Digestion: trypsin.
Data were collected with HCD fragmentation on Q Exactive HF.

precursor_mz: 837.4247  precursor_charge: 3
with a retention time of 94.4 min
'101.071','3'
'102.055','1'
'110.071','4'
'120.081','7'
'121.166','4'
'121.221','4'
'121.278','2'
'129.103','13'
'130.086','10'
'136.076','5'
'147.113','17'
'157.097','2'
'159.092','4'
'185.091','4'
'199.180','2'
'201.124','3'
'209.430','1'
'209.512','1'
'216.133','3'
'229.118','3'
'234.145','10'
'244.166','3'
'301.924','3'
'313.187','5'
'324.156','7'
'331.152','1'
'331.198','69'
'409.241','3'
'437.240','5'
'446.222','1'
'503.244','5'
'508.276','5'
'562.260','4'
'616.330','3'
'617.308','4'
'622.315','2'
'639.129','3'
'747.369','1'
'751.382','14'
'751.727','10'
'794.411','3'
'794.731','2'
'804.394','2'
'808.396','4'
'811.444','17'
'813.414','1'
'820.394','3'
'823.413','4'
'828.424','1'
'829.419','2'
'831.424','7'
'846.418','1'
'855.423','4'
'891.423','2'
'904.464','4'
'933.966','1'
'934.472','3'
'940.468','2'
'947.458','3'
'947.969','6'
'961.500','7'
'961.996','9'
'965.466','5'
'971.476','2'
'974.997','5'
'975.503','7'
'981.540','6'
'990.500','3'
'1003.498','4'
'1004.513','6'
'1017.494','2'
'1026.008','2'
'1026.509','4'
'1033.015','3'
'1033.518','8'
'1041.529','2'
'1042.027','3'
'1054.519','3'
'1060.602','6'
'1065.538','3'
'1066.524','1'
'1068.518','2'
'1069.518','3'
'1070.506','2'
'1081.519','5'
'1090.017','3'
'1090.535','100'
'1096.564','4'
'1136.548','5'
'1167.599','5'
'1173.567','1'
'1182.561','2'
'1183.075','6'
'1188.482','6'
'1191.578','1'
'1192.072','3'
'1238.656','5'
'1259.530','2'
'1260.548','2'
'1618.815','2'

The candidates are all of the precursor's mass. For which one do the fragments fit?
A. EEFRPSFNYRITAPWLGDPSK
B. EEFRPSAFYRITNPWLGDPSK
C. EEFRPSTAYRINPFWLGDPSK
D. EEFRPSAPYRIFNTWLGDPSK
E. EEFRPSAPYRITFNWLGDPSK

Best fit: D

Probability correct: 99%
Assigned peaks: 102.055 [a1] | 120.081 [imm(F)] | 129.103 [y1-H2O] | 130.086 [y1-NH3] | 136.076 [imm(Y)] | 147.113 [y1] | 157.097 [y3-H2O^2] | 159.092 [imm(W)] | 185.091 [internal PS] | 216.133 [y2-H2O] | 234.145 [y2] | 313.187 [y3-H2O] | 331.198 [y3] | 446.222 [y4] | 503.244 [y5] | 562.260 [b4] | 616.330 [y6] | 617.308 [b10^2] | 747.369 [b12^2] | 804.394 [b13^2] | 831.424 [precursor-H2O^3] | 846.418 [b14-NH3^2] | 947.969 [b15^2] | 974.997 [y17^2] | 975.503 [y17^2+i] | 1004.513 [b16^2] | 1017.494 [y9] | 1033.015 [b17^2] | 1033.518 [b17^2+i] | 1081.519 [b18-H2O^2] | 1090.535 [b18^2] | 1173.567 [b20-H2O^2] | 1182.561 [b20^2]